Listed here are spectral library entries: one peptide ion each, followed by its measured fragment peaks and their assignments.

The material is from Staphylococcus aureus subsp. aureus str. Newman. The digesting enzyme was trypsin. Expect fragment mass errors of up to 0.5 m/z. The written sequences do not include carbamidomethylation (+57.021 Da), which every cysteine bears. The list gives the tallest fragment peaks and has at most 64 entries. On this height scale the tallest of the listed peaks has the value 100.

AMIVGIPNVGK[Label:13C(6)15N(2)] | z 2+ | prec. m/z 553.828
716.31 (100), 692.46 (66) = y(7),
522.23 (52) = y(5), 717.01 (44),
791.54 (38) = y(8), 666.75 (30),
585.27 (28) = b(6), 452.71 (27) = y(9)²⁺,
527.15 (23), 316.11 (21) = b(3),
544.62 (19) = precursor-H2O²⁺, 631.19 (19),
415.21 (18) = b(4), 635.46 (15) = y(6),
612.37 (13), 904.65 (12) = y(9),
574.74 (12), 725.43 (11),
541.68 (10), 667.53 (9),
691.60 (9), 796.48 (9) = b(8),
773.17 (9), 539.38 (8),
227.16 (8), 895.50 (8) = b(9),
472.36 (8) = b(5), 535.38 (8),
203.04 (7) = b(2), 624.56 (7),
311.01 (6), 524.97 (6),
387.24 (6) = a(4), 382.14 (5),
271.10 (4), 760.89 (4),
790.68 (4), 446.07 (4),
199.10 (4), 444.15 (4),
891.56 (4), 200.31 (3),
326.02 (2), 370.29 (2),
213.17 (2), 366.37 (2),
175.12 (2) = a(2), 826.33 (2),
877.78 (2), 212.15 (2) = y(2),
228.16 (2), 251.22 (2),
252.14 (2), 327.01 (2),
185.19 (2), 268.17 (2),
836.54 (2), 1052.64 (2),
951.63 (2), 952.55 (1),
939.58 (1), 247.14 (1),
892.50 (1), 890.60 (1)
Probability: 0.99